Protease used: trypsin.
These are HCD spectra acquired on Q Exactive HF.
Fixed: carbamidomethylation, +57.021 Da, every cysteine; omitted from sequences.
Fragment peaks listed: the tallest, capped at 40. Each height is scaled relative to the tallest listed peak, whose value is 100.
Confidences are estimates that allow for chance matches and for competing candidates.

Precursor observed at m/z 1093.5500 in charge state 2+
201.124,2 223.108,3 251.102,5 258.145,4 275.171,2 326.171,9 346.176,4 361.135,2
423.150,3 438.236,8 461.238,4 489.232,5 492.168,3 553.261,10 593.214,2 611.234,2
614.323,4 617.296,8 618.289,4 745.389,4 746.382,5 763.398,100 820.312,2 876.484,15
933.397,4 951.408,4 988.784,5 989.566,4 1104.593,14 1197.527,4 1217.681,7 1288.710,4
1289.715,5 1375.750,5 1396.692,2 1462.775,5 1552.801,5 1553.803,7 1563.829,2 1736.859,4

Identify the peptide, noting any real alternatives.
ISYSGDTSSAIDVIPLEYQK
P(correct): 0.95

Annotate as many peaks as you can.
275.171 is y2 | 438.236 is y3 | 989.566 is y8 | 1104.593 is y9 | 1217.681 is y10 | 1288.710 is y11 | 1375.750 is y12 | 1462.775 is y13 | 1563.829 is y14 | 201.124 is b2 | 1197.527 is b12 | 258.145 is y2-NH3 | 346.176 is b3-H2O | 951.408 is b10-H2O | 361.135 is SGDT internal | 423.150 is YSGD internal | 1289.715 is y11 13C

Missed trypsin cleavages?
The peptide contains none.